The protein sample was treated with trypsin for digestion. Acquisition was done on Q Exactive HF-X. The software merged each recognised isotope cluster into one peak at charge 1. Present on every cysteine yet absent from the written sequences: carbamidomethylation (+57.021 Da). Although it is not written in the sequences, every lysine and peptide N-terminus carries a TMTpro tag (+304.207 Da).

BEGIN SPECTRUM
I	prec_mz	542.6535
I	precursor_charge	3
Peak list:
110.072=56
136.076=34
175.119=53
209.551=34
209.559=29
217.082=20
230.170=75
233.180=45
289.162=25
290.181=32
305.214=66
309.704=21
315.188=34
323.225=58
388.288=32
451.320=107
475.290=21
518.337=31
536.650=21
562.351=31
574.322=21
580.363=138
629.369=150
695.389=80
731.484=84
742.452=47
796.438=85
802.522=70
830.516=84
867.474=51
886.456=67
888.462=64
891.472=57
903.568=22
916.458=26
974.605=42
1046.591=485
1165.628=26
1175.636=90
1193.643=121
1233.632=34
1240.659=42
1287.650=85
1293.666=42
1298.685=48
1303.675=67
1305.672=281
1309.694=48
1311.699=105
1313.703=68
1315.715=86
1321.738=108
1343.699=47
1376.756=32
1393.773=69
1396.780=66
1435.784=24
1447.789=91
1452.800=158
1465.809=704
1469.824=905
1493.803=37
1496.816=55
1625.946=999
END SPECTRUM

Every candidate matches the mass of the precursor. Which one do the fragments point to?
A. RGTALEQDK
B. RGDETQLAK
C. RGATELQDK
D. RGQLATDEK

Answer: D (RGQLATDEK).

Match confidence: confident
Annotated peaks: 451.320 is y1 | 580.363 is y2 | 695.389 is y3 | 796.438 is y4 | 867.474 is y5 | 1165.628 is y8 | 518.337 is b2 | 830.516 is b5 | 1046.591 is b7 | 1175.636 is b8 | 562.351 is y2-H2O | 574.322 is y8-H2O^2+ | 629.369 is b3-NH3 | 315.188 is b3-NH3^2+ | 742.452 is b4-NH3 | 802.522 is a5 | 536.650 is p-H2O^3+ | 1625.946 is p | 305.214 is tag ion